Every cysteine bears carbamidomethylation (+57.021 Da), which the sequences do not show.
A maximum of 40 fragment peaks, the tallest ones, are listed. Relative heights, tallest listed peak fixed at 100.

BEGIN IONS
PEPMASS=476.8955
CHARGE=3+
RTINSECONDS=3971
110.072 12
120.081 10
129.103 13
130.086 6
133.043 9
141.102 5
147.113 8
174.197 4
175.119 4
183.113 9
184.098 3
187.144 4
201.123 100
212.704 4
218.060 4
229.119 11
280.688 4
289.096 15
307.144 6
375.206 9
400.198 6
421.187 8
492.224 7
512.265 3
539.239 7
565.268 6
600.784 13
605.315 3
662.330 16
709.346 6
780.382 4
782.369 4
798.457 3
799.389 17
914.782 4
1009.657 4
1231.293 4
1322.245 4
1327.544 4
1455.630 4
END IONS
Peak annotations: y1 +K at 147.113 | y2 +C at 307.144 | y3 +N at 421.187 | y4 +A at 492.224 | y6 +GL at 662.330 | y7 +H at 799.389 | y7++ at 400.198 | y10++ +GCI at 565.268 | y11++ +A at 600.784 | b2 +DL at 229.119 | y1-H2O at 129.103 | y1-NH3 at 130.086 | y7-NH3 at 782.369 | a2 at 201.123 | internal GC at 218.060 | internal AGC at 289.096 | Imm-H at 110.072 | Imm-C(cam) at 133.043
Interpretation: DLAGCIHGLANCK (99%)
Mods: only the fixed ones
Elemental formula: C58H97N19O19S2
Precursor error: -0.2 ppm
Matched intensity: 71%
Bonds covered: 8 of 12
Protein: Isocitrate dehydrogenase [NADP] (LOC127351665, A0A8P4KP57)
Residues: 417-429
Organism: Dicentrarchus labrax

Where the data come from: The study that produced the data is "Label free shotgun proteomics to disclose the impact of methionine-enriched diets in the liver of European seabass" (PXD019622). Sample organism: Dicentrarchus labrax. Sample conditions: material: liver; time: 85 days of feeding. Proteins were subjected to digestion with trypsin. Data acquired on Q Exactive.